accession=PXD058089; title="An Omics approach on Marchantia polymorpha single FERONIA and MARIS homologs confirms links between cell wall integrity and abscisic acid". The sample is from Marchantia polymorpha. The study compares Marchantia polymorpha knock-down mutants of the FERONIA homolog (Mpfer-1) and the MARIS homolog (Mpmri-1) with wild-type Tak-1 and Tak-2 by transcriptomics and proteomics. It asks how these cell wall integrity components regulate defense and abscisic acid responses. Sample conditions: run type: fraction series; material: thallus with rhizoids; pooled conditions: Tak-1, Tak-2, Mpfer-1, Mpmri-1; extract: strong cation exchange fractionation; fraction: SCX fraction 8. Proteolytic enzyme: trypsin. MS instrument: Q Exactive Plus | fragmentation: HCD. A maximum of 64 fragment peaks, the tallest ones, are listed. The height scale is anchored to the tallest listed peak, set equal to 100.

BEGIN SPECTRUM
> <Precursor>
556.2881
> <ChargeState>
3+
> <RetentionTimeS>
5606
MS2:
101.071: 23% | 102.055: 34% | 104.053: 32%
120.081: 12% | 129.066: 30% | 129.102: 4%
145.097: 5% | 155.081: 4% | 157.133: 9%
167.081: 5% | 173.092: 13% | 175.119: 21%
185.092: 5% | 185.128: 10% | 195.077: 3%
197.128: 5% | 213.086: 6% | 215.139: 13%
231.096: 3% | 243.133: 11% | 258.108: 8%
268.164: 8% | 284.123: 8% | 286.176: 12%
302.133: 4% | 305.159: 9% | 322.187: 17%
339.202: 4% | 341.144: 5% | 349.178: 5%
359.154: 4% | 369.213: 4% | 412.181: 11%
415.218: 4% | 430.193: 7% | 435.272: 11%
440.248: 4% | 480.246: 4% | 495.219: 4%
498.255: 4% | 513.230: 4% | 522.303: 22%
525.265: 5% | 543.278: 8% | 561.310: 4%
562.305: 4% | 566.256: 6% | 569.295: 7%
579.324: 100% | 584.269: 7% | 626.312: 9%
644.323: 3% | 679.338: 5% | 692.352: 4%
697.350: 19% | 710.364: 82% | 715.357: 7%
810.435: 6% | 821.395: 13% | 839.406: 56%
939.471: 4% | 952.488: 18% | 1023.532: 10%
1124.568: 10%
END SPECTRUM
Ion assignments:
- y1, 175.119
- y2, 322.187
- y3, 435.272
- y4, 522.303
- y5, 579.324
- y6, 710.364
- y7, 839.406
- y8, 952.488
- y9, 1023.532
- y10, 1124.568
- b2, 129.066
- b3, 258.108
- b4, 359.154
- b5, 430.193
- b6, 543.278
- b7, 644.323
- b8, 715.357
- y2-NH3, 305.159
- y5-H2O, 561.310
- y6-H2O, 692.352
- y7-H2O, 821.395
- b4-H2O, 341.144
- b5-H2O, 412.181
- b6-H2O, 525.265
- b7-H2O, 626.312
- b8-H2O, 697.350
- b9-H2O, 810.435
- b10-H2O, 939.471
- a2, 101.071
- internal TA-CO, 145.097
- internal TA-H2O, 155.081
- internal AL-CO, 157.133
- internal TA, 173.092
- internal AL, 185.128
- internal LT-H2O, 197.128
- internal ET-H2O, 213.086
- internal LT, 215.139
- internal ET, 231.096
- internal LE, 243.133
- internal TAL-H2O, 268.164
- internal AET-H2O, 284.123
- internal TAL, 286.176
- internal AET, 302.133
- internal ETAL, 415.218
- imm(E), 102.055
- imm(M), 104.053
- imm(F), 120.081
Top candidate: GAETALTALEMGSLFR
Reliability: 0.99
Theoretical neutral mass: 1665.8396 Da; Precursor mass error: +1.7 ppm; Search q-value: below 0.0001; Source protein: 6,7-dimethyl-8-ribityllumazine synthase (AXG93_3042s1060, A0A176VSP5); Neutral mass: 1665.842 Da; Order not fixed by the main ion series: G1-A2